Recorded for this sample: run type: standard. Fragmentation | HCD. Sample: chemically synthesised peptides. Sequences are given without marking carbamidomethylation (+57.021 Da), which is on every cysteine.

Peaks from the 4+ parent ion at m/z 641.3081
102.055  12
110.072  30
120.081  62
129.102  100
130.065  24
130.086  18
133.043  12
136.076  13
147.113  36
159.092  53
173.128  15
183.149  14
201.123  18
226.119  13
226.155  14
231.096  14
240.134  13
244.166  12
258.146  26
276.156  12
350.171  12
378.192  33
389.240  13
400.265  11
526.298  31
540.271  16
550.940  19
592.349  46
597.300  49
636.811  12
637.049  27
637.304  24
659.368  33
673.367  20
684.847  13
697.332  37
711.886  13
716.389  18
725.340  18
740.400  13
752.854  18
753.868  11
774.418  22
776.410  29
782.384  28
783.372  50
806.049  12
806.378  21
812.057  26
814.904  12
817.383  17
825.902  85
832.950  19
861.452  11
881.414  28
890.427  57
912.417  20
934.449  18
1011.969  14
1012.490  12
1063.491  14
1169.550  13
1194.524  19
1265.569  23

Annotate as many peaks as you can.
147.11 = y1+ | 276.16 = y2+ | 389.24 = y3+ | 526.30 = y4+ | 673.37 = y5+ | 774.42 = y6+ | 934.45 = y7+ | 1063.49 = y8+ | 1194.52 = y9+ | 1265.57 = y10+ | 697.33 = y11++ | 753.87 = y12++ | 782.38 = y13++ | 825.90 = y14++ | 550.94 = y14+++ | 890.43 = y15++ | 1011.97 = y17++ | 812.06 = y21+++ | 226.16 = b2+ | 540.27 = b5+ | 597.30 = b6+ | 783.37 = b7+ | 912.42 = b8+ | 1169.55 = b11+ | 684.85 = b13++ | 814.90 = b15++ | 725.34 = b19+++ | 806.05 = b21+++ | 129.10 = y1-H2O+ | 130.09 = y1-NH3+ | 258.15 = y2-H2O+ | 817.38 = y14-NH3++ | 881.41 = y15-H2O++ | 806.38 = b15-NH3++ | 636.81 = precursor-H2O++++ | 637.05 = precursor-NH3++++ | 102.06 = Imm-E | 110.07 = Imm-H | 120.08 = Imm-F | 133.04 = Imm-C(cam) | 159.09 = Imm-W | 637.30 = precursor-NH3++++ isotope

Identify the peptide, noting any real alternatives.
KPEGQGWESGLKAMECTFHLEK (almost certain, 99%)

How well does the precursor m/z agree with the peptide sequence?
Since the calculated m/z is 641.3083, the error works out to -0.4 ppm.